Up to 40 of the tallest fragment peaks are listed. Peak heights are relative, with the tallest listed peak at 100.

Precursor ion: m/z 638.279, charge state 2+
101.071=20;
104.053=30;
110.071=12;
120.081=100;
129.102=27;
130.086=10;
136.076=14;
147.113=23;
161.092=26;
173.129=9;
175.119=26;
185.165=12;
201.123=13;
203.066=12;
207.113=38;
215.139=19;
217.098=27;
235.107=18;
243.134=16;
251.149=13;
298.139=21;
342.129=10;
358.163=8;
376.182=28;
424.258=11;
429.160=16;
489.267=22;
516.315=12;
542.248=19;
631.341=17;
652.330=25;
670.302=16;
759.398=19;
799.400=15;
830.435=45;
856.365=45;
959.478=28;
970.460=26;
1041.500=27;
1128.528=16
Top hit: SPEDIQADMQAA
Estimated probability: 85%
Mods: none; Chemical formula: C51H82N14O22S; Monoisotopic mass: 1274.5449 Da; Explained intensity: 19%; Bond coverage: 5 of 11; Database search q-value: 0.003; Specificity: one end was not made by the enzyme
Assigned peaks:
- 101.071: imm. Q
- 104.053: imm. M
- 161.092: y2
- 429.160: b4
- 542.248: b5
- 670.302: b6
- 856.365: b8

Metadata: The proteins had been digested by trypsin. The technique used to fragment the peptides was HCD.